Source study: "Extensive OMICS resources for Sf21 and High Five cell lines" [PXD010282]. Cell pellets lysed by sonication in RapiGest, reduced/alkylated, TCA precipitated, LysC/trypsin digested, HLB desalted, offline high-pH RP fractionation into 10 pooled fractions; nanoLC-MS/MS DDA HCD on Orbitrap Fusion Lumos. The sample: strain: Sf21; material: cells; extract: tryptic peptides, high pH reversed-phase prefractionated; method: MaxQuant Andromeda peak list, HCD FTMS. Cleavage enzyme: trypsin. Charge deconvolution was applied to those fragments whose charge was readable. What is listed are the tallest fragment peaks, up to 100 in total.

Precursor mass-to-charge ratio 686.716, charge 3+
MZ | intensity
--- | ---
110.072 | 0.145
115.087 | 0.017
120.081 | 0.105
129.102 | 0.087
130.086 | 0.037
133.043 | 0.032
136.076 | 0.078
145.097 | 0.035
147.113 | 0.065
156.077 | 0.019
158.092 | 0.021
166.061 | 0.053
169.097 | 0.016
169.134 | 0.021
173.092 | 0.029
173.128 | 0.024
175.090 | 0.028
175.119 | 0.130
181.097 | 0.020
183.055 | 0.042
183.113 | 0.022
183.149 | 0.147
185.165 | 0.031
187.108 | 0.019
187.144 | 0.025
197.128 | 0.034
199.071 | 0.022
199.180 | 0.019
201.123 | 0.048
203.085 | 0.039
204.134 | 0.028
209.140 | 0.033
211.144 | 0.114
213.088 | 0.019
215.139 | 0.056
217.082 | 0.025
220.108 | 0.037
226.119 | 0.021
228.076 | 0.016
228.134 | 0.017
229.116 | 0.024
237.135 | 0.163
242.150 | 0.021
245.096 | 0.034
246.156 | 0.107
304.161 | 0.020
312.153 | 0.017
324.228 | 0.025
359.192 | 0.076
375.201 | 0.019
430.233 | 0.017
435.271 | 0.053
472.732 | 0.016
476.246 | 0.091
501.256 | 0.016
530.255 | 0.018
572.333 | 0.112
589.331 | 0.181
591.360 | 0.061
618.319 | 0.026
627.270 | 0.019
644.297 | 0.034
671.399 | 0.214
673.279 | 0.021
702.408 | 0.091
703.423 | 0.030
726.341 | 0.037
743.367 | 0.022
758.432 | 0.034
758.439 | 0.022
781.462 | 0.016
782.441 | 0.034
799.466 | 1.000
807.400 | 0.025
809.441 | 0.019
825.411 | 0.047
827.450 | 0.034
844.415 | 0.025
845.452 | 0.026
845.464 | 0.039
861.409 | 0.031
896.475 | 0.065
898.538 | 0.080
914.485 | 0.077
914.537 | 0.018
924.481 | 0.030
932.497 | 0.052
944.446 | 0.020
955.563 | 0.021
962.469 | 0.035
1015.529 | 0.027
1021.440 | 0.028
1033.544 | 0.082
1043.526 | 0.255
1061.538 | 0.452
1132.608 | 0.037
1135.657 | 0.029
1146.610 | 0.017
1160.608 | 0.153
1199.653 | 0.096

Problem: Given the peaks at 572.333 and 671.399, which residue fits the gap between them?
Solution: With a residue mass of 99.068, valine (V) matches the gap of 99.066.

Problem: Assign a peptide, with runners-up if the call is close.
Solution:
* VHVVHVSSSEVVPLLTEAR (high)

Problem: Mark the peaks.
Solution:
* 110.072 = Imm-H
* 158.092 = y1-NH3
* 169.097 = internal VS-H2O
* 169.134 = internal VP-CO
* 175.119 = y1
* 183.149 = internal PL-CO
* 187.108 = internal VS
* 187.144 = internal LT-CO
* 197.128 = internal VP
* 199.071 = internal SE-H2O
* 209.140 = a2
* 211.144 = internal PL
* 215.139 = internal LT
* 217.082 = internal SE
* 237.135 = b2
* 246.156 = y2
* 324.228 = internal PLL
* 375.201 = y3
* 435.271 = b4
* 476.246 = y4
* 572.333 = b5
* 589.331 = y5
* 671.399 = b6
* 702.408 = y6
* 758.432 = b7
* 781.462 = y7-H2O
* 782.441 = y7-NH3
* 799.466 = y7
* 827.450 = b8-H2O
* 845.464 = b8
* 898.538 = y8
* 914.485 = b9-H2O
* 932.497 = b9
* 1033.544 = a10
* 1043.526 = b10-H2O
* 1061.538 = b10
* 1132.608 = a11
* 1160.608 = b11

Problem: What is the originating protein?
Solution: allantoinase (SFRICE_000110, A0A2H1VYM4, Spodoptera frugiperda), residues 246 to 264; the same sequence is also encoded elsewhere (other genes: 1).

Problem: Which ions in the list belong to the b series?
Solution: b2, b4, b5, b6, b7, b8, b9, b10 and b11.